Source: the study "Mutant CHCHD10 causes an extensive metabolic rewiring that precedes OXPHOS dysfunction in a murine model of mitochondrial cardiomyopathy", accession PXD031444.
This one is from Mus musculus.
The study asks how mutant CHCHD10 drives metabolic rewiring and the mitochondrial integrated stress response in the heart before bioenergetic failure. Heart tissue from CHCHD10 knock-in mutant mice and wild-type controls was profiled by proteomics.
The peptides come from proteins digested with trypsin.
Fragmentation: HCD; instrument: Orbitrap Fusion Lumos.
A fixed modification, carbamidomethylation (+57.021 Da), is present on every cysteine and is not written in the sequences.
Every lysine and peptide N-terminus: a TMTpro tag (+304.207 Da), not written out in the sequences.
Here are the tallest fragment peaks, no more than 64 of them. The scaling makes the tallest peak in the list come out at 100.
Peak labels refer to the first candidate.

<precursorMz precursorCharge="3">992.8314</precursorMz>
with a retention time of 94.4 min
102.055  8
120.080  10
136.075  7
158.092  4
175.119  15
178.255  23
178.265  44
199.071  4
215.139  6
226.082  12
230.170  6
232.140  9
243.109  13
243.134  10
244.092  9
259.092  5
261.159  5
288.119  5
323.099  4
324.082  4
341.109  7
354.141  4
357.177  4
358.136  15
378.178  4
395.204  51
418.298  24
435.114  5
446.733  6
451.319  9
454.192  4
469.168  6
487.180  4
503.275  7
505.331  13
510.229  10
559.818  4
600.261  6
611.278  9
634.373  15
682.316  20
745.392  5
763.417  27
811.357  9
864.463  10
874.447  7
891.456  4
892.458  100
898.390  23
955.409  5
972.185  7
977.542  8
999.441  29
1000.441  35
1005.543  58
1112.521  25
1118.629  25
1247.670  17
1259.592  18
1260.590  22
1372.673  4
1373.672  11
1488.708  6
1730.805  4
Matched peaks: 102.055: E immonium, 120.080: F immonium, 136.075: Y immonium, 158.092: y1-NH3, 175.119: y1, 215.139: internal LT, 226.082: internal EN-H2O, 232.140: y2, 243.109: internal NQ, 243.134: internal EI, 244.092: internal EN, 259.092: internal EE, 261.159: internal LF, 288.119: internal SEA, 357.177: internal LEN, 358.136: internal NQD, 378.178: y3-NH3, 395.204: y3, 418.298: b1, 487.180: internal ENQD, 505.331: b2, 510.229: y4, 611.278: y5, 634.373: b3, 682.316: y6, 763.417: b4, 811.357: y7, 864.463: a5, 874.447: b5-H2O, 892.458: b5, 898.390: y8, 977.542: a6, 999.441: y9, 1000.441: y9 13C, 1005.543: b6, 1112.521: y10, 1118.629: b7, 1247.670: b8, 1259.592: y11, 1260.590: y11 13C, 1372.673: y12
Putative peptide: LSEEEILENQDLFLTSEATDYGR (0.99)
PTMs: only the fixed ones
Calculated mass: 2975.4572 Da
Precursor mass error: +5.1 ppm
Explained intensity: 79%
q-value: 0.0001
Protein match: Reticulocalbin-2 (Rcn2, Q8BP92)
Organism: Mus musculus
Precursor neutral mass: 2975.472 Da
Order not shown by the fragments: N9-D11